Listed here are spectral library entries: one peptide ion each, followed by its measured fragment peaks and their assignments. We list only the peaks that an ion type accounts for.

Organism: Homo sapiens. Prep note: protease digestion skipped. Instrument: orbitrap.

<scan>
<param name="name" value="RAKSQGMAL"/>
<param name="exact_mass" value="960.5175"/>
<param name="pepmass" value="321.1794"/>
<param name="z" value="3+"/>
<mz>84.045 84.081 86.097 101.071 104.053 112.088 132.102 203.139 228.146 273.119 305.675 306.167 314.680 356.241 371.689 425.266 571.331 628.356 759.398 812.423</mz>
<relInt>0.027 0.043 1.000 0.029 0.147 0.012 0.350 0.052 0.031 0.013 0.034 0.026 0.024 0.032 0.018 0.013 0.035 0.017 0.011 0.060</relInt>
<annotation>"immonium Q-17" "immonium K-17" "immonium L/I" "immonium Q" "immonium M" "immonium R-17" "y1" "y2" "b2" "internal-SQG" "b6-18^2" "b6-17^2" "b6^2" "b3" "b7-17^2" "b4-18" "b5" "b6" "b7" "b8-18"</annotation>
</scan>
ID confidence: confident, 99%

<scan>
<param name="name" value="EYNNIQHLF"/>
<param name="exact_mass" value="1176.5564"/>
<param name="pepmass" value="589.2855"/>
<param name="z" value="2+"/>
<mz>84.044 86.097 87.056 101.071 102.055 110.071 120.081 136.076 166.086 223.155 229.093 242.149 251.150 265.118 275.102 278.114 279.170 293.111 379.206 389.144 416.229 503.181 527.261 544.284 657.363 771.416 868.425 885.445</mz>
<relInt>0.220 0.535 0.136 0.071 0.143 0.304 0.478 0.947 0.197 0.108 0.118 0.095 0.244 1.000 0.220 0.047 0.067 0.097 0.342 0.223 0.426 0.074 0.234 0.107 0.060 0.082 0.067 0.081</relInt>
<annotation>"immonium E-18" "immonium L/I" "immonium N" "immonium Q" "a1" "immonium H" "immonium F" "immonium Y" "y1" "internal-HL-28" "internal-NN" "internal-IQ" "internal-HL" "a2" "b2-18" "internal-YN" "y2" "b2" "internal-IQH" "b3-18" "y3" "b4-18" "y4-17" "y4" "y5" "y6" "y7-17" "y7"</annotation>
</scan>
ID confidence: confident, 99%

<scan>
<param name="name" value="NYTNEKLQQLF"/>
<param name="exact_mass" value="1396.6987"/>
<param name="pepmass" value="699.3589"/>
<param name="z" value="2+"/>
<mz>101.071 102.056 120.081 136.076 166.086 216.099 237.124 242.150 250.119 257.127 261.087 265.116 278.114 279.170 345.140 379.160 389.219 473.235 605.221 622.254 846.412 863.433 991.483 1019.553 1119.548 1120.600</mz>
<relInt>0.207 0.083 0.586 0.952 0.298 0.060 0.031 0.114 1.000 0.032 0.039 0.035 0.373 0.180 0.060 0.059 0.042 0.039 0.044 0.061 0.061 0.081 0.089 0.056 0.057 0.197</relInt>
<annotation>"immonium Q" "immonium E" "immonium F" "immonium Y" "y1" "internal-TN" "internal-YT-28" "internal-LQ" "a2" "internal-QQ" "b2-17" "internal-YT" "b2" "y2" "internal-TNE" "b3" "y3-18" "internal-TNEK" "b5-17" "b5" "b7-17" "b7" "b8" "y8" "b9" "y9"</annotation>
</scan>
ID confidence: confident, 99%

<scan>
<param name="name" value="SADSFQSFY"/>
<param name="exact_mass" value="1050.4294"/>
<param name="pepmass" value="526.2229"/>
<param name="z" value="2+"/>
<mz>84.045 101.071 120.081 131.081 136.076 159.077 182.081 198.087 203.068 207.112 216.099 235.108 274.102 276.134 329.150 343.124 361.135 490.190 508.207</mz>
<relInt>0.037 0.045 1.000 0.229 0.440 0.179 0.604 0.039 0.021 0.244 0.030 0.102 0.064 0.052 0.069 0.040 0.042 0.025 0.013</relInt>
<annotation>"immonium Q-17" "immonium Q" "immonium F" "a2" "immonium Y" "b2" "y1" "internal-QS-18" "internal-DS" "internal-SF-28" "internal-QS" "internal-SF" "b3" "internal-FQ" "y2" "b4-18" "b4" "b5-18" "b5"</annotation>
</scan>
ID confidence: confident, 99%